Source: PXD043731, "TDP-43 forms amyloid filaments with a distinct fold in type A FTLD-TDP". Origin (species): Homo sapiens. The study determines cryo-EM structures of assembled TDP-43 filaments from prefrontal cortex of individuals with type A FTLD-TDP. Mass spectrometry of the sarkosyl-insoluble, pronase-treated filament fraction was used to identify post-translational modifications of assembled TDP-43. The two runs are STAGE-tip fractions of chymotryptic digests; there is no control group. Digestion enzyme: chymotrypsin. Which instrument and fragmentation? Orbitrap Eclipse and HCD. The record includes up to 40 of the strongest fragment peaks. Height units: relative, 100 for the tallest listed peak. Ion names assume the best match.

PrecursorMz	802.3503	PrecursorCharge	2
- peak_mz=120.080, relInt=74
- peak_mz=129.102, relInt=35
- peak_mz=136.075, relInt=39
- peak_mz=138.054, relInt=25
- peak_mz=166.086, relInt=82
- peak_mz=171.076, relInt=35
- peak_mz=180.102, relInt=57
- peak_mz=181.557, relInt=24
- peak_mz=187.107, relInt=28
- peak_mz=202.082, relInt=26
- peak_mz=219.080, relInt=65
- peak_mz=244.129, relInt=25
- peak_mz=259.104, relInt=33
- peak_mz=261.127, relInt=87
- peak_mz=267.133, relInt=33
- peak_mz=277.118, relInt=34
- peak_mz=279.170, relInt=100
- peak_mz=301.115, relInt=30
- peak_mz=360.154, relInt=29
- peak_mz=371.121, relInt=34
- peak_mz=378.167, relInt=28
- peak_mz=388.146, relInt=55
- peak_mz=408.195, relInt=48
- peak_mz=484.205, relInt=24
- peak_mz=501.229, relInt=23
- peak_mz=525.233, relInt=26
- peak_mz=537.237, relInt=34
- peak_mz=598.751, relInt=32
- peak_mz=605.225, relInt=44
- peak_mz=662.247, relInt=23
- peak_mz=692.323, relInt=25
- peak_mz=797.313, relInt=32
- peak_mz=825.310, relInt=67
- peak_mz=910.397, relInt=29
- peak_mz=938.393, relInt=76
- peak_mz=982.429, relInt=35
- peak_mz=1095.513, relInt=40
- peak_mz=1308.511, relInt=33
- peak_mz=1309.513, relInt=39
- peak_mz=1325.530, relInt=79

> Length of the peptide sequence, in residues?
It has 14 residues.

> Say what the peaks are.
- y2+, 279.170
- y1+, 166.086
- b12+, 1325.530
- b8+, 938.393
- Imm-F, 120.080
- b7+, 825.310
- a2+, 219.080
- SNGE internal, 388.146
- b5+, 605.225
- Imm-Y, 136.075
- b12-NH3+ iso1, 1309.513
- SNG internal, 259.104
- b12-NH3+, 1308.511
- b11++, 598.751
- a7+, 797.313
- NGE internal, 301.115
- a8+, 910.397
- SN internal, 202.082
- DK internal, 244.129
- b6+, 662.247

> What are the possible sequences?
{"DMDKDGYISNGELF": "high, 99%"}

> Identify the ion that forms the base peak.
The peak at m/z 279.170 belongs to y2+, i.e. the last 2 residues (LF), charge 1+.